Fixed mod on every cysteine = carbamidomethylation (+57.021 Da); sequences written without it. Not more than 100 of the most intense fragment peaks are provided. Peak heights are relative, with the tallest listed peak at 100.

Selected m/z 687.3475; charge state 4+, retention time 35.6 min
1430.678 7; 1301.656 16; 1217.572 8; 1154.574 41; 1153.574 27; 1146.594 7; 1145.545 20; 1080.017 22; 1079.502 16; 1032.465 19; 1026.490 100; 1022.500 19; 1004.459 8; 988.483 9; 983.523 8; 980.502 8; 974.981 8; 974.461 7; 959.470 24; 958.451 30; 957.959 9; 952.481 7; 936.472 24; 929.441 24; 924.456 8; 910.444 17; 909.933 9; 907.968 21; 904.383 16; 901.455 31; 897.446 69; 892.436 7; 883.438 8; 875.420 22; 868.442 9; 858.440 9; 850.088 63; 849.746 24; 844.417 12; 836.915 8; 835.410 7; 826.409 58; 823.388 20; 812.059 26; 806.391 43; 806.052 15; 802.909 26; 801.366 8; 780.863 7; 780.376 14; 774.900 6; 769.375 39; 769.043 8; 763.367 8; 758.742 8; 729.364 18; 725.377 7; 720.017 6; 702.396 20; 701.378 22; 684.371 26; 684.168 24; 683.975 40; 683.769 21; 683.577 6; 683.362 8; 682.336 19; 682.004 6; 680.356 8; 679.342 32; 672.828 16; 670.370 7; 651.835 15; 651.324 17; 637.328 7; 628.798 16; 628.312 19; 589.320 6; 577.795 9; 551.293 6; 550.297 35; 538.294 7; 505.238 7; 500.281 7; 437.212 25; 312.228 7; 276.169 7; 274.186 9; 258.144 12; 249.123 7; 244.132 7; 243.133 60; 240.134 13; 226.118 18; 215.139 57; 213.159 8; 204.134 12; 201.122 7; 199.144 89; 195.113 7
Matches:
* VVIEFN(deam)KDQLEEFKEAFELFDR - 65%
* VVIEFNKDQLEEFKEAFELFDR picked at isotope +1 - 30%
The 1 Da shift has two readings: isotope or deamidation.
Protein match: Myosin light chain 6B (MYL6B, P14649)
Fragment assignments for the first candidate: 199.144 [b2] | 213.159 [internal VI] | 215.139 [internal IE-CO] | 240.134 [internal KE-H2O] | 243.133 [internal IE] | 258.144 [internal KE] | 276.169 [internal FK] | 312.228 [b3] | 437.212 [y3] | 505.238 [y8-NH3 2+] | 550.297 [y4] | 577.795 [y9 2+] | 651.324 [y10 2+] | 679.342 [y5] | 682.004 [y16 3+] | 769.375 [y18 3+] | 780.376 [y12 2+] | 826.409 [y6] | 836.915 [y13 2+] | 850.088 [y20 3+] | 892.436 [y14-NH3 2+] | 897.446 [y7] | 952.481 [b16-NH3 2+] | 958.451 [y15 2+] | 1022.500 [y16 2+] | 1026.490 [y8] | 1080.017 [y17 2+] | 1146.594 [b19-H2O 2+] | 1154.574 [y9] | 1301.656 [y10] | 1430.678 [y11]

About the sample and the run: The analysed material came from Homo sapiens. Experimental condition: material: cell-derived xenograft tumor; extract: HA-agarose immunoprecipitate, tryptic digest. The protein sample was treated with trypsin for digestion. Tandem mass spectra were obtained on Q Exactive HF by means of HCD fragmentation.